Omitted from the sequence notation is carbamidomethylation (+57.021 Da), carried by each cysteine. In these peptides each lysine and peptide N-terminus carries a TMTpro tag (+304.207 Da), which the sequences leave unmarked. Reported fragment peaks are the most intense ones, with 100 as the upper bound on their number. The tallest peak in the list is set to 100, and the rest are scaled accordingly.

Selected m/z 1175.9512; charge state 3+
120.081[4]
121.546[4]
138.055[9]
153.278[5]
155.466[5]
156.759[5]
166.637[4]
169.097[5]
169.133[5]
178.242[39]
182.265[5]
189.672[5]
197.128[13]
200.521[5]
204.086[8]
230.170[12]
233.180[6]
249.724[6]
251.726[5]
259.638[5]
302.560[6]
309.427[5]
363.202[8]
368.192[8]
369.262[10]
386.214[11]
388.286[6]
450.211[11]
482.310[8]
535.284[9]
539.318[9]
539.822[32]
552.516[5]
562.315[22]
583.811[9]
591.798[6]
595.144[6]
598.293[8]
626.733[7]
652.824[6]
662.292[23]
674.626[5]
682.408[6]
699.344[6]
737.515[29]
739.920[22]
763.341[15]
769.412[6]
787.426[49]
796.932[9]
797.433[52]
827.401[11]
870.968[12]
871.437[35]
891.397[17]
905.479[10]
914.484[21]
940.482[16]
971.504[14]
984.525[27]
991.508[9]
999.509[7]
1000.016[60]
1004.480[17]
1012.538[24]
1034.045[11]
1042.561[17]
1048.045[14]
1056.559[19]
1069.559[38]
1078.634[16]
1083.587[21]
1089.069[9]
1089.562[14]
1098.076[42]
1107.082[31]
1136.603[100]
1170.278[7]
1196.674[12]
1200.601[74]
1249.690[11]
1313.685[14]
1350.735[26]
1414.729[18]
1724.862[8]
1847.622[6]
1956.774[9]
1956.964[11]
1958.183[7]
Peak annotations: 120.08 = Imm-F, 169.13 = int(PV-CO), 197.13 = int(PV), 369.26 = b1++, 386.21 = y3-CH4SO+, 450.21 = y3+, 482.31 = b3++, 539.32 = int(PVIQT), 539.82 = b4++, 591.80 = y10-H2O++, 598.29 = y5-CH4SO+, 662.29 = y5+, 682.41 = b7++, 699.34 = y6-CH4SO+, 737.52 = b1+, 739.92 = b8++, 763.34 = y6+, 797.43 = b9++, 827.40 = y7-CH4SO+, 870.97 = b10++, 891.40 = y7+, 905.48 = b11-H2O++, 914.48 = b11++, 940.48 = y8-CH4SO+, 971.50 = b12++, 991.51 = b13-NH3++, 1000.02 = b13++, 1004.48 = y8+, 1048.05 = b14-NH3++, 1056.56 = b14++, 1078.63 = b4+, 1098.08 = b15-H2O++, 1107.08 = b15++, 1136.60 = y10-CH4SO+, 1170.28 = precursor-NH3+++, 1200.60 = y10+, 1249.69 = y11-CH4SO+, 1313.69 = y11+, 1350.74 = y12-CH4SO+, 1414.73 = y12+
Leading candidate: KPEDLTADDFSNGLTLPVIQTPDM[Oxidation]QR (confidence 0.99)
Mods: oxidation on M24 | Molecular formula: C141[13C]14H251N35[15N]4O51S | Calculated mass: 3524.8318 Da | Precursor mass error: -0.0 ppm | Share of listed intensity explained: 60% | Backbone bonds with an ion: 18 of 25 | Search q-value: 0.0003 | Source protein: Cytoplasmic dynein 2 heavy chain 1 (DYNC2H1, Q8NCM8) | Location: 2245-2270 | Neutral mass: 3524.832 Da

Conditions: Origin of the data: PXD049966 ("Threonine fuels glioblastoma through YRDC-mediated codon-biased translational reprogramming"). This sample is of Homo sapiens origin. Experimental condition: strain: GSC456; material: glioblastoma stem cells; health: glioblastoma; fraction: 04. Protease used: trypsin. Instrument = Orbitrap Fusion Lumos; fragmentation = HCD.